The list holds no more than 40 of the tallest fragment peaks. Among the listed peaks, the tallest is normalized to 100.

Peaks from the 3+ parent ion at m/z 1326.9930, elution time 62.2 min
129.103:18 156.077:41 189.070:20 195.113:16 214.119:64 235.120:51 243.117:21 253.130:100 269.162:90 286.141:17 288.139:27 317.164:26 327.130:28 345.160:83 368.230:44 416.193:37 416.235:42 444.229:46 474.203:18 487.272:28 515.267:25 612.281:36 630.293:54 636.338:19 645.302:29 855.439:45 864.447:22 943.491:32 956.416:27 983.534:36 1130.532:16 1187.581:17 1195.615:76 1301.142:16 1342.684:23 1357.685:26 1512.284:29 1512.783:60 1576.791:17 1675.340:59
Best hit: GVGMVADPDNPLVLDILTGSSTSYSFFPDKPITQYPH [confident, 99%]
Formula: C181H272N42O57S
Precursor error: +4.4 ppm
Matched intensity: 82%
Protein: Dolichyl-diphosphooligosaccharide--protein glycosyltransferase 48 kDa subunit (DDOST, P39656)
Taxon: Homo sapiens
Neutral mass: 3977.957 Da
Fragment annotation: 156.077 -> y1, 253.130 -> y2, 416.193 -> y3, 645.302 -> y5, 855.439 -> y7, 983.534 -> y8, 1195.615 -> y10, 1342.684 -> y11, 1576.791 -> y13, 1130.532 -> y20^2, 1301.142 -> y23^2, 1357.685 -> y24^2, 1512.284 -> y27^2, 1675.340 -> y30^2, 214.119 -> b3, 345.160 -> b4, 444.229 -> b5, 515.267 -> b6, 630.293 -> b7, 956.416 -> b10, 235.120 -> y2-H2O, 612.281 -> b7-H2O, 129.103 -> a2, 317.164 -> a4, 416.235 -> a5, 487.272 -> a6, 189.070 -> internal GM, 286.141 -> internal VAD, 288.139 -> internal VGM, 327.130 -> internal PDN, 636.338 -> internal PDNPLV, 1512.783 -> y27^2 M+1

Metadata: Sample source (organism): Homo sapiens. Fragmentation: HCD.